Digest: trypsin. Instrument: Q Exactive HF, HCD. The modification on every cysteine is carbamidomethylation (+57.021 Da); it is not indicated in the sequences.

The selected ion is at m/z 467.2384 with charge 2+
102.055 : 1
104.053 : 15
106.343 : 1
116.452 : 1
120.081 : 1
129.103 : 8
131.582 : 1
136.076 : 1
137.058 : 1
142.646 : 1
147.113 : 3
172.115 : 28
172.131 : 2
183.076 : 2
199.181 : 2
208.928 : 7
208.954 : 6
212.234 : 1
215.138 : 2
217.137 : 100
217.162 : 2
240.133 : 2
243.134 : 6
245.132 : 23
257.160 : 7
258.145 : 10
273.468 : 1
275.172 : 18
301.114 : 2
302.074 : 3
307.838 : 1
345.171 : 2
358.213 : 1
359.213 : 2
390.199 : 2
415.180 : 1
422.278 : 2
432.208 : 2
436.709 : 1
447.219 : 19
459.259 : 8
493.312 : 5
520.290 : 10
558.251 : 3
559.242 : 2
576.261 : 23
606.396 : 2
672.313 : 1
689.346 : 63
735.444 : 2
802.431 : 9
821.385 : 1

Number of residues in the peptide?
Its length is 8 residues.

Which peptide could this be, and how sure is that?
1) MIIEGDQK, high

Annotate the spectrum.
imm E (102.055) | imm M (104.053) | y1-H2O (129.103) | y1 (147.113) | IE-CO internal (215.138) | a2 (217.137) | IE internal (243.134) | b2 (245.132) | y2-H2O (257.160) | y2-NH3 (258.145) | y2 (275.172) | GDQ internal (301.114) | b3 (358.213) | y3 (390.199) | IEGD internal (415.180) | y4 (447.219) | y5-H2O (558.251) | y5-NH3 (559.242) | y5 (576.261) | y6-NH3 (672.313) | y6 (689.346) | y7 (802.431)

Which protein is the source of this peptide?
Zinc-ribbon domain-containing protein (BSQ49_05825, A0A3S6QP11, Liquorilactobacillus hordei), residues 25 to 32.

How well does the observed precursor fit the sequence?
Error in ppm: -1.6 (calculated m/z 467.2391).

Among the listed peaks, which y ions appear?
y1, y2, y3, y4, y5, y6 and y7.

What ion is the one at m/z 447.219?
m/z 447.219 is labelled y4, which refers to the last 4 residues (GDQK), charge 1+.